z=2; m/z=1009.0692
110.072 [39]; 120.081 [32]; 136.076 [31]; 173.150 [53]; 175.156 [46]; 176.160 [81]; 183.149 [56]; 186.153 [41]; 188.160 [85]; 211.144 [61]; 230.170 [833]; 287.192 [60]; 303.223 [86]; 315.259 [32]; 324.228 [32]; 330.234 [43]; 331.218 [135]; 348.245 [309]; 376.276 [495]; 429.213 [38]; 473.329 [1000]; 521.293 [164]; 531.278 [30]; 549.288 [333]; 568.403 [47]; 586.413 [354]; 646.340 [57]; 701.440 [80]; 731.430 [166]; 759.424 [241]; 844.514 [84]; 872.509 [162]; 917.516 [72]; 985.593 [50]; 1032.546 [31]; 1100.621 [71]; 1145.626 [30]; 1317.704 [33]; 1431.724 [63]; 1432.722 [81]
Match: [+229.1629]-TW[+31.9898]PLILDTDDLPK[+229.1629] (high)
Mods: a TMT 6/10/11-plex tag on the N-terminus, dioxidation on W2 and a TMT 6/10/11-plex tag on K13 | Calculated monoisotopic mass: 2016.1185 Da | Matched intensity: 85% | Bond coverage: 11 of 12 | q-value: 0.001 | Source protein: Disco interacting protein 2 homolog C (Dip2c, E9PWR4) | Location: 1108-1120 | Neutral mass: 2016.124 Da
Peak assignments: internal PL-CO 183.149, internal PL 211.144, tag ion 230.170, a1 303.223, internal PLI 324.228, b1 331.218, y1 376.276, internal W[+31.9898]PL 429.213, y2 473.329, a2 521.293, b2-H2O 531.278, b2 549.288, y3-H2O 568.403, y3 586.413, b3 646.340, y4 701.440, a4 731.430, b4 759.424, a5 844.514, b5 872.509, y6 917.516, b6 985.593, y7 1032.546, b7 1100.621, y8 1145.626, b10 1431.724, b10 M+1 1432.722

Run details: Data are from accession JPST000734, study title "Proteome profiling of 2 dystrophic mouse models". Sample source (organism): Mus musculus. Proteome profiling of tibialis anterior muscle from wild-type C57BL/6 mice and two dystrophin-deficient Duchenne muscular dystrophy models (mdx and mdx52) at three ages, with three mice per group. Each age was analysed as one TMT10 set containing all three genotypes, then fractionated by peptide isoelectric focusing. Sample details: strain: C57BL/6 background; material: tibialis anterior muscle; health: mixed: healthy and Duchenne muscular dystrophy models; multiplexed genotypes: wild type, mdx, mdx52 (3 mice each); fraction: IEF fraction 17. Enzyme used for proteolysis: trypsin. Data were collected with HCD fragmentation on Q Exactive.